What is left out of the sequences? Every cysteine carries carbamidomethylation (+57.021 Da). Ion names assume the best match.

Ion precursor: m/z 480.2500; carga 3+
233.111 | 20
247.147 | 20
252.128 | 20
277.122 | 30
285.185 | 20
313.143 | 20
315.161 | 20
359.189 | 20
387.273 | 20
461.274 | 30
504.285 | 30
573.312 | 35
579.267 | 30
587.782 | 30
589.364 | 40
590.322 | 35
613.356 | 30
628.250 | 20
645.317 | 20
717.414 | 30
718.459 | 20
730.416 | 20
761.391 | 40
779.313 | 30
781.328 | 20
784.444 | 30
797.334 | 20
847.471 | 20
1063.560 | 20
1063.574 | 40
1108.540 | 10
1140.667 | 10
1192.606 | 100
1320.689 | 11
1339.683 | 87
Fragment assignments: 589.36: y5, 717.41: y6, 1063.56: y9, 1192.61: y10, 1339.68: y11, 247.15: b2
Matches:
1. VFESMQQLSNKK [fairly high]
Modified residues: none
Formula: C62H103N17O20S
Calculated mass: 1437.7286 Da
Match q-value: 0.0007
Observed mass: 1437.728 Da
Stretches of unproven order: S4-Q6, L8-K12

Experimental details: The sample derives from Arabidopsis thaliana. Sample details: genotype: wild type; material: leaf; treatment: abscisic acid; time: 3 h; medium: soil; extract: persulfidated proteins (tag-switch, streptavidin enrichment). Digestion was done with trypsin. The mass spectrometer was TripleTOF 5600.